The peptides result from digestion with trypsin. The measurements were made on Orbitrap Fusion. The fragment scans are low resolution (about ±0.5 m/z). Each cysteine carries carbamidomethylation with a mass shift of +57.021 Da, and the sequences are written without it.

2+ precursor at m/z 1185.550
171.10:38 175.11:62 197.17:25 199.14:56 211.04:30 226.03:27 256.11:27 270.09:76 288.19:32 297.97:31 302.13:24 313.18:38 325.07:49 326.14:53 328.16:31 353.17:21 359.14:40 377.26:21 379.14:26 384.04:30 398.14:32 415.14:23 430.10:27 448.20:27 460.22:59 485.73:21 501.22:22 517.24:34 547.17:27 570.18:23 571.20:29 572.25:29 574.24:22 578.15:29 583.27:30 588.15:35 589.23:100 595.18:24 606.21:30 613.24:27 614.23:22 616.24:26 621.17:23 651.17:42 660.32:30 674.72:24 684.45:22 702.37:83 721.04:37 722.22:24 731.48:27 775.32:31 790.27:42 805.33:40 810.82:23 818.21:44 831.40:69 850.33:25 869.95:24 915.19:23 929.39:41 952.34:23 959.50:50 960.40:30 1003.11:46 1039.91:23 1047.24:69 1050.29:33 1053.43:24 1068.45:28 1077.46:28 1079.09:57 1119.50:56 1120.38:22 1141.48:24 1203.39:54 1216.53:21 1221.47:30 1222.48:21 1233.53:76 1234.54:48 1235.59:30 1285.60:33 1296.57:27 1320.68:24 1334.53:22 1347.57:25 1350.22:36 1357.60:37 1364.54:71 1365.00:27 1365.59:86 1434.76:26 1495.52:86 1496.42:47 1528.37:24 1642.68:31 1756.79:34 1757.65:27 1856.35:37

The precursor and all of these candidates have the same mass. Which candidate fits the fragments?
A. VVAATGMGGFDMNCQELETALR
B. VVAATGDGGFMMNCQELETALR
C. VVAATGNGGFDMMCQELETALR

B fits best. In terms of matched b and y ions, the counts are 13 for A, 18 for B and 15 for C.

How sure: confident, 99%
Annotation: 171.10 a_2+ | 175.11 y_1+ | 199.14 b_2+ | 270.09 b_3+ | 288.19 y_2+ | 313.18 a_4+ | 359.14 y_3+ | 460.22 y_4+ | 571.20 y_5-H2O+ | 589.23 y_5+ | 614.23 b_7+ | 684.45 y_6-H2O+ | 702.37 y_6+ | 831.40 y_7+ | 850.33 y_14++ | 869.95 y_15-H2O++ | 959.50 y_8+ | 960.40 y_8+ isotope | 1077.46 y_20-H2O++ | 1119.50 y_9+ | 1120.38 y_9+ isotope | 1216.53 y_10-NH3+ | 1233.53 y_10+ | 1234.54 y_10+ isotope | 1347.57 y_11-NH3+ | 1364.54 y_11+ | 1495.52 y_12+ | 1496.42 y_12+ isotope | 1642.68 y_13+ | 1756.79 y_15+ | 1757.65 y_15+ isotope